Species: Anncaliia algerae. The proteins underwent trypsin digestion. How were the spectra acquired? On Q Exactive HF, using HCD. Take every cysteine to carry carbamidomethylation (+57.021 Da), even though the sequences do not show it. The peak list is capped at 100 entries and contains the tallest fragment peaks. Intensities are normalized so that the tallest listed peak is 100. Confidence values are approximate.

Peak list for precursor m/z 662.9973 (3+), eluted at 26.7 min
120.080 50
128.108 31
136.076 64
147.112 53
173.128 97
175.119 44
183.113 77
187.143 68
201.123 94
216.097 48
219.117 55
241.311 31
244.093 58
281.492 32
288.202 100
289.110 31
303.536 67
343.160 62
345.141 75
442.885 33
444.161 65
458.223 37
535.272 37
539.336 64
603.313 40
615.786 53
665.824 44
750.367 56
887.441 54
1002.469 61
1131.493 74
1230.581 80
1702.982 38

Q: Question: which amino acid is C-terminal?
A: R, that is, arginine.

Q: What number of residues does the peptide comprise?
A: 17 residues long.

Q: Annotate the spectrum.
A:
175.119	y1 +R
288.202	y2 +I
603.313	y5 +EGE
750.367	y6 +F
887.441	y7 +H
1002.469	y8 +D
1131.493	y9 +E
1230.581	y10 +V
615.786	y10++
201.123	b2 +VT
183.113	b2-H2O
173.128	a2
216.097	int. TN
244.093	int. NE
343.160	int. NEV
345.141	int. TNE
458.223	int. LTNE
120.080	immonium F

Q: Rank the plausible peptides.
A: VTLTNEVVEDHFEGEIR [firm, 99%]

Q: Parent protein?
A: Ribosomal protein L30P (H312_02531, A0A059EYW2), residues 160 to 176.

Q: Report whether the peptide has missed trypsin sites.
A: Count: 0.

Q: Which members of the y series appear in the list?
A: y1, y2, y5, y6, y7, y8, y9 and y10.